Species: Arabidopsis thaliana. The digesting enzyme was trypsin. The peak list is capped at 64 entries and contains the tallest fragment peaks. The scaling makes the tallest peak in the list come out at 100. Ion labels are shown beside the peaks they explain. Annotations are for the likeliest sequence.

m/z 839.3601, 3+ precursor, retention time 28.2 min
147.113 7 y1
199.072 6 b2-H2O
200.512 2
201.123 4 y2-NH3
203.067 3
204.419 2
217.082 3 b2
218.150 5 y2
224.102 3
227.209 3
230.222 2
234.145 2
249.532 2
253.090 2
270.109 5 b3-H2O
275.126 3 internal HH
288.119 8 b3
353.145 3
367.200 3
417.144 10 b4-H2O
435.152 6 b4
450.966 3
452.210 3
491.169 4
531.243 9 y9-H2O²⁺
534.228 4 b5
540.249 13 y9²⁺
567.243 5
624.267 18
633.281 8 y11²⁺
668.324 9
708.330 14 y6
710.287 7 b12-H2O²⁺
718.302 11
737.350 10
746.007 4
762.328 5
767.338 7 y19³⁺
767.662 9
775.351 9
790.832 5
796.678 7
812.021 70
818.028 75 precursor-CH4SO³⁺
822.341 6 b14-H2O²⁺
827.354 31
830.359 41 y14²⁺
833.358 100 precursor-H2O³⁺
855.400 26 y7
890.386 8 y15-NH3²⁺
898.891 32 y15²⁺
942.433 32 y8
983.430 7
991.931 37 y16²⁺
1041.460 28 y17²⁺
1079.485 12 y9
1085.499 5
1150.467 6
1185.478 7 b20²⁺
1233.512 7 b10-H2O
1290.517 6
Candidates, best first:
1. ESAM(+15.99)VWHHQEADHSFGSW(+31.99)QAK (0.85)
Monoisotopic mass: 2515.0611 Da; Error: -1.1 ppm; Bond coverage: 13 of 20; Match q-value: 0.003